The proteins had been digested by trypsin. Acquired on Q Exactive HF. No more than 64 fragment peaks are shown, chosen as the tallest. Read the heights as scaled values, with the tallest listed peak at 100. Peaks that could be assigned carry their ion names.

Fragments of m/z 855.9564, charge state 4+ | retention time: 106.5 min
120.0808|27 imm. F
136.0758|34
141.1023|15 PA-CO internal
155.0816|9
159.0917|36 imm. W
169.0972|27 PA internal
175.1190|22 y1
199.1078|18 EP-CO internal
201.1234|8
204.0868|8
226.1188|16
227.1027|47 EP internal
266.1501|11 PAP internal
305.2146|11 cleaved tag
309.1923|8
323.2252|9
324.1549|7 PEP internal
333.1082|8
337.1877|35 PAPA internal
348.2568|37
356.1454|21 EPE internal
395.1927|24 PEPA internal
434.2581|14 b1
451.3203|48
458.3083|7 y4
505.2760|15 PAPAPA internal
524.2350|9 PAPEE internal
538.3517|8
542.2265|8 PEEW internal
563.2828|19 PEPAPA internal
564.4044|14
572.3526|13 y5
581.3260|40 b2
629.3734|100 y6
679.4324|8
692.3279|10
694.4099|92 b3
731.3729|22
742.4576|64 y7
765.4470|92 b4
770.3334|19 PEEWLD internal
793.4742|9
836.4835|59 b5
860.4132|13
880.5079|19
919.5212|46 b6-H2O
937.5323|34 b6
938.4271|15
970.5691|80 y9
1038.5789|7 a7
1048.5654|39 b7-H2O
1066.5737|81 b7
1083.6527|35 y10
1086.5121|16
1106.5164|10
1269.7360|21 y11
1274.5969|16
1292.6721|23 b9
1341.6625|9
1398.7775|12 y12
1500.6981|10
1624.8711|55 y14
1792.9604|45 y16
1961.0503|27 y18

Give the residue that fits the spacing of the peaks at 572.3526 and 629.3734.
Measured gap 57.0208 versus residue mass 57.0215: a match to glycine (G).

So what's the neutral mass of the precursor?
First m/z − 1.00728, then × 4: 3419.796 Da.

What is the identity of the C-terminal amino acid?
Arginine, symbol R.

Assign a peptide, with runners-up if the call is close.
* (+304.21)-EFLAATEPEPAPAPAPEEWLDILGNGLLR | confident